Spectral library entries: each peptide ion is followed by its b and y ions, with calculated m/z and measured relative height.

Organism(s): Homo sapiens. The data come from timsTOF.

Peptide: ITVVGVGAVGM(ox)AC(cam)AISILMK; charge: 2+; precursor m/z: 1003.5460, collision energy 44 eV
314.207		33 b3
391.237		20 y3
413.276		24 b4
470.297		81 b5
504.321		100 y4
569.366		27 b6
591.353		68 y5
626.387		67 b7
697.424		46 b8
704.438		22 y6
775.475		13 y7
796.493		17 b9
853.514		31 b10
935.505		24 y8
1006.542		14 y9
1210.599		29 y11
1231.617		19 b13
1302.654		12 b14
1309.668		19 y12
1380.705		15 y13
1437.726		14 y14
1615.855		13 b17

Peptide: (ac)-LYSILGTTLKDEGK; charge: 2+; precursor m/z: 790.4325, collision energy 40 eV
319.165		50 b2
333.177		27 y3
406.197		68 b3
448.204		10 y4
519.281		13 b4
576.299		40 y5
632.365		17 b5
689.383		18 y6
689.387		22 b6
790.430		83 y7
790.435		100 b7
891.478		26 y8
891.482		13 b8
948.500		41 y9
1061.584		14 y10
1174.668		12 y11
1247.688		15 b11
1261.700		14 y12
1376.731		8 b12
1424.763		10 y13
1433.752		11 b13

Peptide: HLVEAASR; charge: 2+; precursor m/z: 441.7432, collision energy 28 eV
251.150		22 b2
333.188		15 y3
350.219		42 b3
404.225		18 y4
533.268		6 y5
550.298		25 b5
621.336		14 b6
632.336		100 y6
708.367		21 b7
745.420		9 y7

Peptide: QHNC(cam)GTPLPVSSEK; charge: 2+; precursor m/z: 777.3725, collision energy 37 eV
450.219		100 y4
646.341		89 y6
856.477		39 y8
1174.577		39 y11
1288.620		56 y12

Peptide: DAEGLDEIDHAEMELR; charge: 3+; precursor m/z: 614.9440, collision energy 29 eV
288.203		51 y2
316.114		17 b3
373.135		19 b4
374.687		9 y6^2
443.216		41 y7^2
486.219		33 b5
500.729		32 y8^2
548.233		57 b10^2
548.286		92 y4
557.271		29 y9^2
621.793		45 y10^2
677.329		32 y5
679.306		87 y11^2
735.848		36 y12^2
748.366		25 y6
764.359		100 y13^2
828.880		37 y14^2
864.399		27 y15^2
885.425		29 y7
1000.452		19 y8
1113.536		12 y9

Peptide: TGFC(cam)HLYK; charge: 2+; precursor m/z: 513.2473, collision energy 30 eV
306.145		13 b3
310.176		74 y2
423.260		19 y3
466.175		13 b4
560.319		36 y4
603.234		23 b5
716.318		100 b6
720.350		64 y5
867.418		26 y6
879.382		20 b7
924.440		22 y7

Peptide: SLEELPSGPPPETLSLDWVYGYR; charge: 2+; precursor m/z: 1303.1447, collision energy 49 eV
338.182		65 y2
395.204		75 y3
459.209		52 b4
558.267		82 y4
572.293		53 b5
657.336		42 y5
756.377		40 b7
813.399		54 b8
843.415		100 y6
910.452		22 b9
958.442		56 y7
1007.504		32 b10
1158.558		72 y9
1501.732		59 y12

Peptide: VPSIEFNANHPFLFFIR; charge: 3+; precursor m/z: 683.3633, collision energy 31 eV
288.203		23 y2
470.276		40 y7^2
526.287		19 b5
538.806		27 y8^2
555.272		40 b10^2
582.340		30 y4
595.827		24 y9^2
631.346		24 y10^2
688.367		23 y11^2
695.424		30 y5
761.901		23 y12^2
787.398		21 b7
826.423		31 y13^2
842.492		16 y6
858.436		17 b8
882.965		36 y14^2
926.481		100 y15^2
939.545		62 y7
972.479		13 b9
975.007		45 y16^2
1076.604		24 y8
1109.537		15 b10
1190.647		32 y9

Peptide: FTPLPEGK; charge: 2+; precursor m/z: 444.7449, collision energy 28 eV
204.134		10 y2
249.123		9 b2
333.177		6 y3
430.230		100 y4
543.314		25 y5
640.366		70 y6
741.414		7 y7

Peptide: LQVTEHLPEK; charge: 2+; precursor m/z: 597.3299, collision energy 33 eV
242.150		38 b2
341.218		32 b3
373.208		100 y3
442.266		47 b4
486.292		36 y4
571.309		69 b5
623.351		26 y5
708.367		39 b6
752.394		38 y6
821.452		95 b7
853.441		47 y7
952.510		69 y8
1047.547		29 b9
1080.568		36 y9

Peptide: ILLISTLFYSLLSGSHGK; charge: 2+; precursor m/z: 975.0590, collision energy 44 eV
227.175		50 b2
340.259		100 b3
341.193		8 y3
641.423		26 b6
885.479		6 y9
1064.639		8 b9
1308.695		24 y12
1608.925		9 b15
1609.858		11 y15